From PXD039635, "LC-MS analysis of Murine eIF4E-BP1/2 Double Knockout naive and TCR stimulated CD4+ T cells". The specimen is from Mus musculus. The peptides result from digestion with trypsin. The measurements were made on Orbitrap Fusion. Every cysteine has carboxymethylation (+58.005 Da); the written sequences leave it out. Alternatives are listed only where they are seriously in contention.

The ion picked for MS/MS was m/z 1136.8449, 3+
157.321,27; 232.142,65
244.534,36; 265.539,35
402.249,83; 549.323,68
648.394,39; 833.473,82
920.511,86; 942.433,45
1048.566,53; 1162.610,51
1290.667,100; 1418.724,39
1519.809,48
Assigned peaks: 1290.667 [y13]; 920.511 [y9]; 402.249 [y4]; 833.473 [y8]; 549.323 [y5]; 232.142 [y2]; 1048.566 [y10]; 1162.610 [y11]; 1418.724 [y14]; 648.394 [y6]
Candidate peptides: {"LGTDKCDNSSMSLQMGYTQGANQSGQVFGLGR": "90%"}
Elemental formula: C139H222N42O52S3; Theoretical neutral mass: 3407.5180 Da; Share of listed intensity explained: 78%; Bond coverage: 10 of 31; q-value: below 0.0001; Protein match: Calponin-2 (Cnn2, Q08093); Residues: 235-266